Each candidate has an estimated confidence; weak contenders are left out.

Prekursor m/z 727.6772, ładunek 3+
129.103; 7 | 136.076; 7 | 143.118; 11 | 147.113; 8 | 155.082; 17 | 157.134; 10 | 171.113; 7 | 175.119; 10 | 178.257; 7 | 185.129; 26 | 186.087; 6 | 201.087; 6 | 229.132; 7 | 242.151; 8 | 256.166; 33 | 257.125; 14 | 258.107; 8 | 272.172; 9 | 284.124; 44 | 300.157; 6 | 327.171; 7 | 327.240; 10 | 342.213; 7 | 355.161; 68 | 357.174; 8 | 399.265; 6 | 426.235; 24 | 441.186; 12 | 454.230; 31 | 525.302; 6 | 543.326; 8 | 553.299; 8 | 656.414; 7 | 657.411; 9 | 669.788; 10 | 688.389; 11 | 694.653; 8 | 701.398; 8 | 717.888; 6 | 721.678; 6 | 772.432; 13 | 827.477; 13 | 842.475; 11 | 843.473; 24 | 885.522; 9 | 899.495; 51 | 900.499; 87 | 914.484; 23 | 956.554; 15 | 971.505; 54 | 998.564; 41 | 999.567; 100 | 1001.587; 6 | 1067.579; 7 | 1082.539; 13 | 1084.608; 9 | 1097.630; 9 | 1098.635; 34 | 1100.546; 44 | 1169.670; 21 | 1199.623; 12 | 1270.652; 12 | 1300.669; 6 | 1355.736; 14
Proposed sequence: VSAGQTIADGPSTDQGELALGR plus a potassium ion in place of a proton (+37.956 Da), site not determined [0.30]
Assignments:
- 175.119: y(1)
- 694.653: y(21)^3
- 721.678: parent-18^3
- 843.473: y(8)
- 1300.669: y(13)

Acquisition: The sample analysed here came from Moorella thermoacetica ATCC 39073. The protease here was trypsin. Tandem mass spectra were obtained on Orbitrap Fusion Lumos by means of HCD fragmentation.